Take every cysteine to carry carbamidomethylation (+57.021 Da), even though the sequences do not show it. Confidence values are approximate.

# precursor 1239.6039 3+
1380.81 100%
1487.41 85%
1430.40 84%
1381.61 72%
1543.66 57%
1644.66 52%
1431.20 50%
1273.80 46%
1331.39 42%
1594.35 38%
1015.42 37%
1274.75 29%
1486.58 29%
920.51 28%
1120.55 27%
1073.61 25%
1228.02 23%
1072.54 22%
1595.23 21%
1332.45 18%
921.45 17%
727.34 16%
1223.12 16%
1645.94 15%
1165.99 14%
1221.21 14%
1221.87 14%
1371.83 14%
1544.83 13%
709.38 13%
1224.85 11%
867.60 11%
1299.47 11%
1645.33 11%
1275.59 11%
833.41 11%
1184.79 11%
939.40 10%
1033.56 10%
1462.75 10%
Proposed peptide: AGGNETTLLVVDSEADDYFKKNDISISSSSPNVSR via the M+1 peak [possible] or AGGNETTLLVVDSEADDYFKKN[Deamidated]DISISSSSPNVSR [unlikely]
A deamidated peptide is hard to tell from a heavier isotope of the unmodified one.
Precursor neutral mass: 3715.790 Da (M+1 peak)
Fragment matches (top candidate): y8 at 833.41, y9 at 920.51, y10 at 1033.56, y11 at 1120.55, y14 at 1462.75, y18^2+ at 1015.42, y19^2+ at 1072.54, y21^2+ at 1165.99, y23^2+ at 1273.80, y24^2+ at 1331.39, y25^2+ at 1380.81, y26^2+ at 1430.40, y27^2+ at 1486.58, y28^2+ at 1543.66, y30^2+ at 1644.66, b22^2+ at 1184.79, y22-H2O^2+ at 1221.21, y25-H2O^2+ at 1371.83, b8-NH3 at 727.34, b10-NH3 at 939.40, y9 M+1 at 921.45

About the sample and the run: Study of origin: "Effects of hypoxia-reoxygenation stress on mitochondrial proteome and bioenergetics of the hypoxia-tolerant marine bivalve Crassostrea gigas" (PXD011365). The biological source of the sample is Magallana gigas. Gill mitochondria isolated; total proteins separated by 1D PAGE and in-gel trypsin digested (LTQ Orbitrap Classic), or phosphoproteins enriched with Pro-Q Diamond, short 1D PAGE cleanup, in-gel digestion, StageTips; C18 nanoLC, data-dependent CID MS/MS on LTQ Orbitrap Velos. Recorded for this sample: material: gill mitochondria; extract: phosphoprotein-enriched mitochondrial proteins. Digestion was done with trypsin. Fragment tolerance: 0.5 m/z.